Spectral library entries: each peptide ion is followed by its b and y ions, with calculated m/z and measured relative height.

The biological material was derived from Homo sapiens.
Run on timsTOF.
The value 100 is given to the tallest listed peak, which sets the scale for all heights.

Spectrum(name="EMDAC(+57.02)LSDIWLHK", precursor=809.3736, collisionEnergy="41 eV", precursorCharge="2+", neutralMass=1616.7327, peaks=[
    (261.090, 16, "b2"),
    (284.172, 100, "y2"),
    (376.117, 71, "b3"),
    (397.256, 66, "y3"),
    (447.154, 18, "b4"),
    (583.335, 50, "y4"),
    (696.419, 56, "y5"),
    (811.446, 88, "y6"),
    (898.478, 48, "y7"),
    (922.328, 36, "b8"),
    (1011.562, 39, "y8"),
    (1035.412, 33, "b9"),
    (1171.593, 85, "y9"),
    (1357.657, 30, "y11")
])

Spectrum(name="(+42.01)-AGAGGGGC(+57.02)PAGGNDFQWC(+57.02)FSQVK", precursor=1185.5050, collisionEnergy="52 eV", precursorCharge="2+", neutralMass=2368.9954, peaks=[
    (461.272, 43, "y4"),
    (630.230, 26, "b8"),
    (798.320, 100, "b10"),
    (855.341, 60, "b11"),
    (912.363, 38, "b12"),
    (954.450, 65, "y7")
])

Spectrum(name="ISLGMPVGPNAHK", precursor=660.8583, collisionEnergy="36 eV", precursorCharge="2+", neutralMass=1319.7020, peaks=[
    (284.172, 12, "y2"),
    (371.229, 14, "b4"),
    (502.269, 11, "b5"),
    (566.305, 11, "y5"),
    (599.322, 17, "b6"),
    (623.326, 28, "y6"),
    (698.391, 10, "b7"),
    (722.394, 38, "y7"),
    (819.447, 100, "y8"),
    (950.488, 24, "y9"),
    (1007.509, 34, "y10"),
    (1037.545, 6, "b11"),
    (1120.593, 3, "y11"),
    (1207.625, 6, "y12")
])

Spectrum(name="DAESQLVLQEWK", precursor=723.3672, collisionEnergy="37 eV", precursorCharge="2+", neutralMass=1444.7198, peaks=[
    (316.114, 82, "b3"),
    (333.192, 79, "y2"),
    (403.146, 79, "b4"),
    (462.235, 30, "y3"),
    (531.205, 54, "b5"),
    (590.293, 46, "y4"),
    (644.289, 56, "b6"),
    (703.377, 100, "y5"),
    (743.357, 56, "b7"),
    (802.446, 63, "y6"),
    (915.530, 35, "y7"),
    (984.500, 20, "b9"),
    (1043.588, 51, "y8"),
    (1130.620, 70, "y9"),
    (1259.663, 50, "y10")
])

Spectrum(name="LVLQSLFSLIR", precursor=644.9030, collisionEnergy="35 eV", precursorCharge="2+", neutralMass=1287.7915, peaks=[
    (288.203, 72, "y2"),
    (488.319, 76, "y4"),
    (635.388, 13, "y5"),
    (748.472, 52, "y6"),
    (835.504, 11, "y7"),
    (963.562, 100, "y8"),
    (1076.646, 55, "y9")
])

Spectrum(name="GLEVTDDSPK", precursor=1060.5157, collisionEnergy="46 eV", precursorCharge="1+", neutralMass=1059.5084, peaks=[
    (244.166, 100, "y2"),
    (331.198, 41, "y3"),
    (561.251, 30, "y5"),
    (761.368, 67, "y7"),
    (890.410, 35, "y8"),
    (914.410, 49, "b9")
])

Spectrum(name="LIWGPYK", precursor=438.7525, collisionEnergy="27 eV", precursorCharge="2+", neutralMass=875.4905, peaks=[
    (310.176, 21, "y2"),
    (407.229, 25, "y3"),
    (464.250, 16, "y4"),
    (470.276, 15, "b4"),
    (650.330, 100, "y5"),
    (763.414, 27, "y6")
])

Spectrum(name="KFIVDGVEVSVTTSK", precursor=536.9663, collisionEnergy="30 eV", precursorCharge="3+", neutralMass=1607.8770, peaks=[
    (361.208, 59, "y7++"),
    (436.240, 65, "y4"),
    (475.264, 58, "y9++"),
    (488.323, 100, "b4"),
    (535.309, 29, "y5"),
    (622.341, 44, "y6"),
    (721.409, 40, "y7"),
    (759.440, 21, "b7"),
    (888.483, 7, "b8")
])

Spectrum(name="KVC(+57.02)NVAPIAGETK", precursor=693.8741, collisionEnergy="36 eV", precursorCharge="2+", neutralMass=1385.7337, peaks=[
    (377.203, 55, "y3"),
    (434.225, 64, "y4"),
    (502.244, 43, "b4"),
    (505.262, 55, "y5"),
    (601.313, 66, "b5"),
    (672.350, 54, "b6"),
    (715.398, 56, "y7"),
    (786.436, 100, "y8"),
    (885.504, 93, "y9"),
    (953.524, 34, "b9"),
    (999.547, 70, "y10"),
    (1159.578, 56, "y11"),
    (1240.635, 51, "b12")
])

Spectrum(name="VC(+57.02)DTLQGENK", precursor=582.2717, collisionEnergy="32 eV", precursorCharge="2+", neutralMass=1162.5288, peaks=[
    (260.106, 82, "b2"),
    (575.278, 99, "y5"),
    (688.362, 66, "y6"),
    (789.410, 100, "y7"),
    (904.437, 59, "y8"),
    (1064.468, 33, "y9")
])

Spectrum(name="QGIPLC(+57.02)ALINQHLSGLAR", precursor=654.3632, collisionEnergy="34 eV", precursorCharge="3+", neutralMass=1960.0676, peaks=[
    (416.262, 76, "y4"),
    (503.294, 40, "y5"),
    (646.875, 52, "y12++"),
    (726.891, 60, "y13++"),
    (753.437, 7, "y7"),
    (783.433, 63, "y14++"),
    (831.959, 100, "y15++"),
    (881.495, 23, "y8"),
    (1108.622, 22, "y10"),
    (1221.706, 8, "y11")
])

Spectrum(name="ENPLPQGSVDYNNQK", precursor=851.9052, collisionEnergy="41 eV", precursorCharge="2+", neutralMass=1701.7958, peaks=[
    (341.146, 70, "b3"),
    (551.282, 10, "b5"),
    (666.321, 36, "y5"),
    (736.362, 68, "b7"),
    (880.416, 47, "y7"),
    (1024.469, 100, "y9"),
    (1249.581, 50, "y11")
])

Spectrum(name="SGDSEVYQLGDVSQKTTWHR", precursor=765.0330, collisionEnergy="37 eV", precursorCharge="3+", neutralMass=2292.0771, peaks=[
    (260.088, 76, "b3"),
    (312.178, 30, "y2"),
    (347.120, 100, "b4"),
    (414.727, 56, "y6++"),
    (476.162, 35, "b5"),
    (478.757, 31, "y7++"),
    (498.257, 26, "y3"),
    (522.273, 49, "y8++"),
    (571.807, 34, "y9++"),
    (575.231, 48, "b6"),
    (599.305, 46, "y4"),
    (629.320, 27, "y10++"),
    (657.831, 50, "y11++"),
    (700.353, 49, "y5"),
    (714.373, 76, "y12++"),
    (738.294, 34, "b7"),
    (778.402, 48, "y13++"),
    (828.448, 56, "y6"),
    (859.934, 95, "y14++"),
    (866.353, 20, "b8"),
    (909.468, 38, "y15++"),
    (956.506, 30, "y7"),
    (973.990, 32, "y16++"),
    (979.437, 34, "b9"),
    (1017.506, 76, "y17++"),
    (1043.538, 28, "y8"),
    (1075.019, 34, "y18++"),
    (1103.530, 35, "y19++"),
    (1314.655, 11, "y11")
])